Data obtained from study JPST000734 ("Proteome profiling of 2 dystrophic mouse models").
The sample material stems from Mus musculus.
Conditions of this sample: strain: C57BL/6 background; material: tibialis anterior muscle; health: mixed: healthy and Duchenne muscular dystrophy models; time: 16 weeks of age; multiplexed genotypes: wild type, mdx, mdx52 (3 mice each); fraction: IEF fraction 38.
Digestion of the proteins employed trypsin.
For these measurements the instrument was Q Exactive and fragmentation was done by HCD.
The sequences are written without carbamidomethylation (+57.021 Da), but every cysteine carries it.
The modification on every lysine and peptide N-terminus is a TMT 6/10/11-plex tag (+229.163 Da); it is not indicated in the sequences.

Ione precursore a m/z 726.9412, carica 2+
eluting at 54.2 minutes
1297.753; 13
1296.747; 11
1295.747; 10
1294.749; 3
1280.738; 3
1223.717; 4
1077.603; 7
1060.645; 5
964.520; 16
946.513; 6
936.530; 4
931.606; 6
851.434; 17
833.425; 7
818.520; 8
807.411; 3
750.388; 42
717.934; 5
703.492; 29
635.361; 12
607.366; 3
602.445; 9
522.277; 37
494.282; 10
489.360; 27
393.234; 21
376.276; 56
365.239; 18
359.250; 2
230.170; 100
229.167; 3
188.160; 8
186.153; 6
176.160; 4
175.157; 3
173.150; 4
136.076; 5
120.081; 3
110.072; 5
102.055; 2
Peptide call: YQ(+0.98)LDTLLK
Certainty: near certain, 99%
Modifications: deamidation on Q2
Molecular formula: C62[13C]8H115N11[15N]2O19
Protein: Nebulin (Neb, A0A571BF58)
Residues: 650-657
Stretches of unproven order: none
Explained peaks:
230.170 → intact tag
376.276 → y1
750.388 → b4
522.277 → b2
703.492 → y4
489.360 → y2
393.234 → b1
365.239 → a1
851.434 → b5
964.520 → b6
635.361 → b3
494.282 → a2
602.445 → y3
818.520 → y5
1077.603 → b7
833.425 → b5-18
946.513 → b6-18
931.606 → y6
136.076 → imm(Y)
717.934 → precursor-18^2
1060.645 → y7
936.530 → a6
607.366 → a3
359.250 → y1-17